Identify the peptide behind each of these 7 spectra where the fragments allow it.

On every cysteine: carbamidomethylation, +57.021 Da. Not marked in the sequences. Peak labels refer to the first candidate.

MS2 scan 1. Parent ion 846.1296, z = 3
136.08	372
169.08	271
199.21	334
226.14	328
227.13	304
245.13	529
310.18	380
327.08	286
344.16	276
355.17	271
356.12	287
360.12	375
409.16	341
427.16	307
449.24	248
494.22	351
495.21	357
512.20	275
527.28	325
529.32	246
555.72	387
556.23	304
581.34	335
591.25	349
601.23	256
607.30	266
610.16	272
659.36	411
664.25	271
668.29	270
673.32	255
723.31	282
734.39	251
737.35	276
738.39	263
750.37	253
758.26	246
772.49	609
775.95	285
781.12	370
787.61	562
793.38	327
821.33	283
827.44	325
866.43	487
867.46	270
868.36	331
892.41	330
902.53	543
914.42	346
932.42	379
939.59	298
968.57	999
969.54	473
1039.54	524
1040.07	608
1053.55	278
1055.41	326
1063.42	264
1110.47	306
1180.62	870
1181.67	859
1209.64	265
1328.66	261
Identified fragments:
m/z 226.14: b2
m/z 327.08: a3
m/z 355.17: b3
m/z 555.72: b10++
m/z 591.25: y12++
m/z 607.30: b6-NH3
m/z 659.36: y7
m/z 664.25: y13++
m/z 737.35: b7
m/z 772.49: y8
m/z 775.95: b14-H2O++
m/z 787.61: y15++
m/z 866.43: b8
m/z 867.46: b8 isotope
m/z 939.59: b17++
m/z 968.57: y10
m/z 969.54: y10 isotope
m/z 1039.54: b19++
m/z 1110.47: b10
m/z 1180.62: y12
m/z 1209.64: b11
Peptide: PKEPATLEPM[Oxidation]VFPDPVISIAVAAK
Reliability: confident

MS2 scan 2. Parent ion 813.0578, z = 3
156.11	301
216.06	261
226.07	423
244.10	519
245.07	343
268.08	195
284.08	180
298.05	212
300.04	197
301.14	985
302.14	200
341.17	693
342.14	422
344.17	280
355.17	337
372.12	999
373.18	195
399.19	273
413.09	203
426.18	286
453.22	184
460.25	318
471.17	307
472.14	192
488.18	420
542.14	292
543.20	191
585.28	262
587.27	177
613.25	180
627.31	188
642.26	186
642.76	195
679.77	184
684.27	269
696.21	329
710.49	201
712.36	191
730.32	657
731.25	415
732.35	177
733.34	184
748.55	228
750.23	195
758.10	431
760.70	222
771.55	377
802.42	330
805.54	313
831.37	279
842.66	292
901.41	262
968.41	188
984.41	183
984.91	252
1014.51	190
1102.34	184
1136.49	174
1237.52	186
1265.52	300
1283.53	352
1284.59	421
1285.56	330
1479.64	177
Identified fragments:
m/z 156.11: y1
m/z 216.06: a2
m/z 226.07: b2-H2O or y2-NH3
m/z 244.10: b2
m/z 284.08: b3-NH3
m/z 300.04: y3
m/z 301.14: b3
m/z 344.17: a4
m/z 372.12: b4
m/z 373.18: b4 isotope
m/z 399.19: y4
m/z 453.22: b5-H2O
m/z 471.17: b5
m/z 642.76: y12++
m/z 696.21: b7
m/z 712.36: y7-H2O
m/z 730.32: y7
m/z 831.37: y8
m/z 968.41: y9
m/z 984.41: y18++
m/z 1136.49: b11-H2O
m/z 1283.53: y12
m/z 1479.64: y14
Peptide: NEGAVPQDFPVPFAHTPSFVGSH
Reliability: confident

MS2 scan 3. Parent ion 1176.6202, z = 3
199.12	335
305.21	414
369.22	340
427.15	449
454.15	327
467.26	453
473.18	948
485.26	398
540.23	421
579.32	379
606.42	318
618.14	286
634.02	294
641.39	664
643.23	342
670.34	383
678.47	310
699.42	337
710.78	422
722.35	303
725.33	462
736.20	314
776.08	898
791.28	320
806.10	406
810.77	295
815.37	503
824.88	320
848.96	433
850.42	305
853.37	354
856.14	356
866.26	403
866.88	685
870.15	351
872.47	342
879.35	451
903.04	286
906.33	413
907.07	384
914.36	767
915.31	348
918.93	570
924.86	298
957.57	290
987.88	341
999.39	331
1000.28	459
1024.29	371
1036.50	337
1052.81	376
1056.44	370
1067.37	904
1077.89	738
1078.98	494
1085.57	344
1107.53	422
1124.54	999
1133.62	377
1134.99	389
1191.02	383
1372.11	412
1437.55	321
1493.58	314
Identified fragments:
m/z 199.12: b2
m/z 473.18: y5
m/z 641.39: y7
m/z 815.37: y9
m/z 914.36: y10
m/z 915.31: y10 isotope
m/z 924.86: b17++
m/z 1036.50: b9
m/z 1124.54: y12
m/z 1133.62: b10
Peptide: TPIPIQKEEPPTTTNTVSTPVATPIVSSPAPN[Deamidated]GGK
Reliability: leaning

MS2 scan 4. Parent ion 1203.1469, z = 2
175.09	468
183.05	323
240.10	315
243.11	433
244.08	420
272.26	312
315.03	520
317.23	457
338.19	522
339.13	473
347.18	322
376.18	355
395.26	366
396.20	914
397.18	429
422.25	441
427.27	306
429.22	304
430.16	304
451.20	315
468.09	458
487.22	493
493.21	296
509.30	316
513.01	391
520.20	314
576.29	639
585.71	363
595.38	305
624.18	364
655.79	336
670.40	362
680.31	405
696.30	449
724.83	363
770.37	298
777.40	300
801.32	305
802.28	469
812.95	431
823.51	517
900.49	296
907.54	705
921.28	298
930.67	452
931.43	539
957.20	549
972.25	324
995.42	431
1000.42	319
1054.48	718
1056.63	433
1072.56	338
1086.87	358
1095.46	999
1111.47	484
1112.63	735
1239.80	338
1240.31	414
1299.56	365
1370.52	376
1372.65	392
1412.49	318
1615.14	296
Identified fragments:
m/z 175.09: y1
m/z 243.11: b2
m/z 317.23: y3
m/z 338.19: b3-H2O
m/z 396.20: b4-NH3
m/z 430.16: y4
m/z 487.22: y5
m/z 509.30: b5-NH3
m/z 680.31: b7
m/z 1054.48: y10
m/z 1111.47: y11
Peptide: QNLGLPGLSINWGPWANVGIAAR via the M+1 peak
Reliability: leaning
Runners-up: QNLGLPGLSIN[Deamidated]WGPWANVGIAAR - doubtful
Either deamidation, or the instrument picked a heavier isotope.

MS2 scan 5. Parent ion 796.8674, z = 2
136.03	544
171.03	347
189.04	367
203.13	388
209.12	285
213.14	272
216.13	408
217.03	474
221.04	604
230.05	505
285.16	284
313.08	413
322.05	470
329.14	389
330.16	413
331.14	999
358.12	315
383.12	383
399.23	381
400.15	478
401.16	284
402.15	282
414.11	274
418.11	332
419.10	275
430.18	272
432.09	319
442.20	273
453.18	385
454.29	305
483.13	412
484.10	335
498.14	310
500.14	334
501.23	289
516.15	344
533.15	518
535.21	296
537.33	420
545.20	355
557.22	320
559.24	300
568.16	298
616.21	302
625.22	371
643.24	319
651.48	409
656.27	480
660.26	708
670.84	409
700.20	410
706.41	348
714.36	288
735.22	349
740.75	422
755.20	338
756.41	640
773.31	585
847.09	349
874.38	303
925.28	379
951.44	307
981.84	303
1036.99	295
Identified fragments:
m/z 189.04: a2
m/z 217.03: b2
m/z 221.04: y2
m/z 322.05: y3
m/z 414.11: b4-H2O
m/z 432.09: b4
m/z 545.20: b5
m/z 643.24: b6-NH3
m/z 660.26: b6
m/z 773.31: b7
Peptide: TDSQLDLVAVNDTSD
Reliability: confident

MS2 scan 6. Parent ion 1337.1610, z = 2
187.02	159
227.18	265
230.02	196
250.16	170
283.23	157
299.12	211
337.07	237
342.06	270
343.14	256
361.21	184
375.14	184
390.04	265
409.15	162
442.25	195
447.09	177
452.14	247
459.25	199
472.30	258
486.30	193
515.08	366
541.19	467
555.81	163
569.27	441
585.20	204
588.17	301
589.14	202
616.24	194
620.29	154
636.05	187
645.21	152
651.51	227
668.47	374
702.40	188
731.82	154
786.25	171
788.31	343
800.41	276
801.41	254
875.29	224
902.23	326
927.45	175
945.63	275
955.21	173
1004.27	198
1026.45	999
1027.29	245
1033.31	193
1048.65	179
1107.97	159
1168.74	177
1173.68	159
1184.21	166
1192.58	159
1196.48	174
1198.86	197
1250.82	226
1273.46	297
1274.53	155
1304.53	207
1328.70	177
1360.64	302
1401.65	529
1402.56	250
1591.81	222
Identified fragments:
m/z 227.18: b2
m/z 342.06: b3
m/z 486.30: y4
m/z 569.27: b5
m/z 668.47: b6
m/z 800.41: y7
m/z 1026.45: y9
m/z 1027.29: y9 isotope
m/z 1173.68: y10
m/z 1401.65: y13
m/z 1402.56: y13 isotope
Peptide: LIDVQVFVDQN[Deamidated]GNGFPEANEPITR
Reliability: doubtful
Runners-up: LIDVQVFVDQNGN[Deamidated]GFPEANEPITR - doubtful
The site of the modification is ambiguous.

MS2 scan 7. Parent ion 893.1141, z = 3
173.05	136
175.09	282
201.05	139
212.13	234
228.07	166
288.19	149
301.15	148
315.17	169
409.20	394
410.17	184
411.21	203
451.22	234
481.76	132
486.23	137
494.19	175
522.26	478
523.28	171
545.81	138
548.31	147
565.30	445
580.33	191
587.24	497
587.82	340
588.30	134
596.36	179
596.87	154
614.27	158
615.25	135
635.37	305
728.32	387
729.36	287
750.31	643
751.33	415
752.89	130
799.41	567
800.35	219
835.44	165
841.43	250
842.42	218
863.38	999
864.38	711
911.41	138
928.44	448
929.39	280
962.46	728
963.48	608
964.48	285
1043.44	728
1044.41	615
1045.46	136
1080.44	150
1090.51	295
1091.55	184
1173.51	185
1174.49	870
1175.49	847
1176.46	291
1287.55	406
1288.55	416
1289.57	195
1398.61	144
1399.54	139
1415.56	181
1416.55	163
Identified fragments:
m/z 173.05: b2
m/z 175.09: y1
m/z 288.19: y2
m/z 409.20: b4
m/z 451.22: y3
m/z 481.76: b9++
m/z 522.26: b5
m/z 523.28: b5 isotope
m/z 545.81: b10++
m/z 548.31: y4-NH3
m/z 565.30: y4
m/z 596.36: b11++
m/z 635.37: b6
m/z 728.32: y5
m/z 750.31: b7
m/z 752.89: b14++
m/z 799.41: y6
m/z 800.35: y6 isotope
m/z 835.44: a8
m/z 863.38: b8
m/z 864.38: b8 isotope
m/z 911.41: y7-NH3
m/z 928.44: y7
m/z 929.39: y7 isotope
m/z 962.46: b9
m/z 1043.44: y8
m/z 1044.41: y8 isotope
m/z 1090.51: b10
m/z 1091.55: b10 isotope
m/z 1174.49: y9
m/z 1287.55: y10
m/z 1398.61: y11-NH3
m/z 1399.54: y11-NH3 isotope
m/z 1415.56: y11
m/z 1416.55: y11 isotope
Peptide: N[Deamidated]GVHIIDLVQTAQLMDEAYNYIR
Reliability: fairly confident

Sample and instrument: Sampled organism(s): Trichodesmium erythraeum IMS101. Sample conditions: strain: IMS101. Protease used: trypsin. MS used: Orbitrap Fusion. Fragment masses are of low resolution, good to about 0.5 m/z.